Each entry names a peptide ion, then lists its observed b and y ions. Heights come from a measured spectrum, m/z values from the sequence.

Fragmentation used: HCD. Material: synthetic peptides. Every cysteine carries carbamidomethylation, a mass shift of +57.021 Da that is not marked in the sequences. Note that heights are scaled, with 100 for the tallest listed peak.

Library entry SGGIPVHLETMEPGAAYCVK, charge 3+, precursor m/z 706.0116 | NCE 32
  (136.0755 7) "immonium Y"
  (145.0608 6) "b2+"
  (147.1128 9) "y1+"
  (202.0822 23) "b3+"
  (246.1812 6) "y2+"
  (315.1663 13) "b4+"
  (406.2119 13) "y3+"
  (433.2155 91) "y8++"
  (569.2752 21) "y4+"
  (640.3123 28) "y5+"
  (648.3464 4) "b7+"
  (711.3494 15) "y6+"
  (761.4304 8) "b8+"
  (768.3709 46) "y7+"
  (803.3736 9) "y14++"
  (852.9078 8) "y15++"
  (865.4236 100) "y8+"
  (890.4730 11) "b9+"
  (901.4342 12) "y16++"
  (991.5208 19) "b10+"
  (994.4662 7) "y9+"
  (1122.5612 12) "b11+"
  (1226.5544 3) "y11+"
  (1251.6038 20) "b12+"
  (1355.5970 2) "y12+"

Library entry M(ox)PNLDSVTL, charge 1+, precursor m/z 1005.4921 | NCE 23
  (245.0954 8) "b2+"
  (359.1384 7) "b3+"
  (472.2224 29) "b4+"
  (587.2494 35) "b5+"
  (647.3610 5) "y6+"
  (674.2814 19) "b6+"
  (761.4039 12) "y7+"
  (773.3498 100) "b7+"
  (874.3975 47) "b8+"

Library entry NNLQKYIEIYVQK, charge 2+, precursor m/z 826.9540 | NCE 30
  (147.1128 14) "y1+"
  (275.1714 46) "y2+"
  (374.2398 34) "y3+"
  (502.2640 2) "b8++"
  (537.3031 63) "y4+"
  (558.8060 2) "b9++"
  (598.3307 17) "b5+"
  (640.3377 3) "b10++"
  (650.3872 29) "y5+"
  (712.9110 4) "y11++"
  (769.9325 33) "y12++"
  (779.4298 54) "y6+"
  (874.4781 10) "b7+"
  (892.5139 52) "y7+"
  (1003.5208 10) "b8+"
  (1055.5771 100) "y8+"
  (1116.6047 12) "b9+"
  (1183.6721 2) "y9+"
  (1279.6681 9) "b10+"
  (1378.7366 5) "b11+"

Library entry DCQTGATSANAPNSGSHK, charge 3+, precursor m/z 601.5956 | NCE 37
  (147.1128 7) "y1+"
  (276.0649 32) "b2+"
  (284.1717 12) "y2+"
  (363.6801 21) "y7++"
  (399.1987 6) "y8++"
  (404.1234 5) "b3+"
  (428.2252 6) "y4+"
  (491.7387 3) "y10++"
  (505.1711 4) "b4+"
  (515.2573 12) "y5+"
  (585.7785 3) "y12++"
  (629.3002 17) "y6+"
  (633.2297 4) "b6+"
  (726.3529 100) "y7+"
  (797.3900 25) "y8+"
  (911.4330 21) "y9+"
  (982.4701 13) "y10+"
  (1069.5021 12) "y11+"
  (1170.5498 7) "y12+"

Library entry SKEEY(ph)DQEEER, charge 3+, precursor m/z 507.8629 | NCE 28
  (175.1190 25) "y1+"
  (216.1343 25) "b2+"
  (304.1616 54) "y2+"
  (345.1768 7) "b3+"
  (359.1282 10) "b5++"
  (416.6417 25) "b6++"
  (433.2041 99) "y3+"
  (474.2195 38) "b4+"
  (480.6710 2) "b7++"
  (545.1923 5) "b8++"
  (562.2467 100) "y4+"
  (690.3053 11) "y5+"
  (717.2491 31) "b5+"
  (717.7747 2) "y10++"
  (805.3323 7) "y6+"
  (832.2761 44) "b6+"
  (960.3347 15) "b7+"
  (1048.3619 2) "y7+"